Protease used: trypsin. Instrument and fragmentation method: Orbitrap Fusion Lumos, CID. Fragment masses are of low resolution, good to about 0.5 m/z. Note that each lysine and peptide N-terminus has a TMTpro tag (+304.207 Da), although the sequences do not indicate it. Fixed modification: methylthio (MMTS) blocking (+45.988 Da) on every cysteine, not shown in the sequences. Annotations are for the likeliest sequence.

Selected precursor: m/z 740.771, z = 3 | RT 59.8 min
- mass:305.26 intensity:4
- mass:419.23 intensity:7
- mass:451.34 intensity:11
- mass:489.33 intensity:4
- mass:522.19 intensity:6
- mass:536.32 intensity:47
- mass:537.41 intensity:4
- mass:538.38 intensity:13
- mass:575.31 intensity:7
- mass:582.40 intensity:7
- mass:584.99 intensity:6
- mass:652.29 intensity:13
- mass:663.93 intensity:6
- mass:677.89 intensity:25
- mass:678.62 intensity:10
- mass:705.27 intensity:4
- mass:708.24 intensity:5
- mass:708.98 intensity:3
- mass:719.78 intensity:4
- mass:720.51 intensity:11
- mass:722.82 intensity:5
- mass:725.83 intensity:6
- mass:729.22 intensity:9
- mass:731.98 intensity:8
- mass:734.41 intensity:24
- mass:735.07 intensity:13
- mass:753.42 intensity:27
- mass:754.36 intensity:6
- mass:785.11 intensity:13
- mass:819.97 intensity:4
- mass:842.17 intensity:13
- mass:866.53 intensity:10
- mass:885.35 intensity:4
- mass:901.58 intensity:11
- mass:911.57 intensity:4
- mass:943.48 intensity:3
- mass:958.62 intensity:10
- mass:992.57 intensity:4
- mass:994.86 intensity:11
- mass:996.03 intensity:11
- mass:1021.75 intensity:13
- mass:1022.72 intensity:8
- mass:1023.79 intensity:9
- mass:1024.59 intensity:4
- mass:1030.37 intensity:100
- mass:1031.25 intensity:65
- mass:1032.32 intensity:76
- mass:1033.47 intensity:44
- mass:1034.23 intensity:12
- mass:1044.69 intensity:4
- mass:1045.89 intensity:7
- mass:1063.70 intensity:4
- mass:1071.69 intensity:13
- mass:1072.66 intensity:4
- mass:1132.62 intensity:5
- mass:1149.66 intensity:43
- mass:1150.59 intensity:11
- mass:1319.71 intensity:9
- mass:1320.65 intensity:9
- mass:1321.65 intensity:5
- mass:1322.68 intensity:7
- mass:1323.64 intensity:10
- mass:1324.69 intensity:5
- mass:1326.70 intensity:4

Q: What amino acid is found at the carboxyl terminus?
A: Lysine (K).

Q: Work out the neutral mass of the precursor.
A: Take the m/z, subtract 1.00728, multiply what remains by 3, and you get 2219.291 Da.

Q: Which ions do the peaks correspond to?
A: y1 451.34, y2 538.38, y3 652.29, y4 753.42, y5 866.53, y7 1149.66, y7++ 575.31, y9++ 819.97, y10++ 901.58, b1 419.23, b2 582.40, b4 1071.69, b4++ 536.32, b5++ 584.99, b6++ 677.89, b7++ 734.41, b8++ 785.11, b9++ 842.17, y7-NH3 1132.62, y4 isotope 754.36, b4 isotope 1072.66, y7 isotope 1150.59

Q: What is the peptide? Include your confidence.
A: NYGKPWLTNSK, 0.99

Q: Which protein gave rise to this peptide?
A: Isoform 2 of Dystonin (DST, Q03001-8), residues 5014 to 5024.

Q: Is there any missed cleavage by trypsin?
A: Count: 0.

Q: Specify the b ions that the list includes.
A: b1, b2, b4, b5, b6, b7, b8 and b9.